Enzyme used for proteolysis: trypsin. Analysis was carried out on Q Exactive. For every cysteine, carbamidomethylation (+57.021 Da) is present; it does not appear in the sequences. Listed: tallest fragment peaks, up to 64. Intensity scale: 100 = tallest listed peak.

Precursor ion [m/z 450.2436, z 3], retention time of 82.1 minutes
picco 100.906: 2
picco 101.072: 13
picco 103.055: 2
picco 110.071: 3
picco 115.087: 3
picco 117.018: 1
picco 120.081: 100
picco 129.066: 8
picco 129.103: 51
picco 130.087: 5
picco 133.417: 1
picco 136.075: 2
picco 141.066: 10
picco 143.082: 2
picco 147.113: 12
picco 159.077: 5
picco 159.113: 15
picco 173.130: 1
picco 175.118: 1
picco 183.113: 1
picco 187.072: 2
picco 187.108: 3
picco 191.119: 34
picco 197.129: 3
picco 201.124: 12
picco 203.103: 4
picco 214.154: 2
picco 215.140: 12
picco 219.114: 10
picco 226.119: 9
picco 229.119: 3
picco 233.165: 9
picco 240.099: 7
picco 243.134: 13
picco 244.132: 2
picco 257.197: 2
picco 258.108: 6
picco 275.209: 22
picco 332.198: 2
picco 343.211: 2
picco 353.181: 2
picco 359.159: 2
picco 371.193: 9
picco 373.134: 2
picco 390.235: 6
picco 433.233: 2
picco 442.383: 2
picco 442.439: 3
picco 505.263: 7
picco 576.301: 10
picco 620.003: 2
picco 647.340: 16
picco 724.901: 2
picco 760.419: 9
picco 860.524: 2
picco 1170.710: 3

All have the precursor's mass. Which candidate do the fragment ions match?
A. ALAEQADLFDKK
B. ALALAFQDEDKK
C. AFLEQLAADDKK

The answer is C. Ion types: b and y; matched: 3 for A, 3 for B and 9 for C.

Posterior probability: 0.99
Assignments: 101.072 = immonium Q, 115.087 = int AA-CO, 120.081 = immonium F, 129.103 = y1-H2O, 130.087 = y1-NH3, 143.082 = int AA, 147.113 = y1, 159.077 = int AD-CO, 187.072 = int AD, 187.108 = y3-NH3++, 191.119 = a2, 215.140 = int LE-CO, 219.114 = b2, 240.099 = int EQ-H2O, 243.134 = int LE, 244.132 = y4-H2O++, 257.197 = y2-H2O, 258.108 = int EQ, 275.209 = y2, 332.198 = b3, 353.181 = int LEQ-H2O, 359.159 = int DDK, 371.193 = int LEQ, 373.134 = int AADD, 390.235 = y3, 505.263 = y4, 576.301 = y5, 647.340 = y6, 760.419 = y7